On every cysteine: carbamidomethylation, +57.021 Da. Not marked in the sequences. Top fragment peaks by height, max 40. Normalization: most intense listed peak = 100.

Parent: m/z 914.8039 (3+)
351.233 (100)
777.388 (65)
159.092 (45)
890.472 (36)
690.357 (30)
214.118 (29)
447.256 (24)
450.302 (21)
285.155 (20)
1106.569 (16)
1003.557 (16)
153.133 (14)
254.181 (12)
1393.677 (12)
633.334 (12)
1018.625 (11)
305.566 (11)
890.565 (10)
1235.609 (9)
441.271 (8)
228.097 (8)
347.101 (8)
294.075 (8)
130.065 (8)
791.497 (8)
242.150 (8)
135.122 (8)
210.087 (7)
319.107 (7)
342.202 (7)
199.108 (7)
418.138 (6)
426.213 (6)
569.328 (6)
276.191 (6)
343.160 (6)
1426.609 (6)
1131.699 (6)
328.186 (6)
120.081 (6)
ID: VNAWTSGHNDQSQWLQVDLLVPTK[Label:13C(6)] (strong)
Modifications: a heavy SILAC label on K24
Backbone bonds with an ion: 10 of 23
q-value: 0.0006
From protein: EGF-like repeat and discoidin I-like domain-containing protein 3 (Edil3, O35474)
Order not shown by the fragments: V1-N2, W4-W14, D18-L20
Fragment ions:
* 135.122 = y1-H2O
* 153.133 = y1
* 159.092 = immonium W
* 199.108 = internal PT
* 214.118 = b2
* 242.150 = internal LQ
* 254.181 = y2
* 285.155 = b3
* 328.186 = internal VDL
* 342.202 = internal DLL
* 343.160 = internal QVD
* 351.233 = y3
* 441.271 = internal VDLL
* 450.302 = y4
* 791.497 = y7
* 890.565 = y8
* 1018.625 = y9
* 1131.699 = y10

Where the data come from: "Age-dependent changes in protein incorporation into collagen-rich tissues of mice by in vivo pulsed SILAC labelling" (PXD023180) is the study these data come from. Sample from Mus musculus. Experimental condition: treatment: pulsed SILAC heavy lysine diet. The sample was digested using trypsin. These are HCD spectra.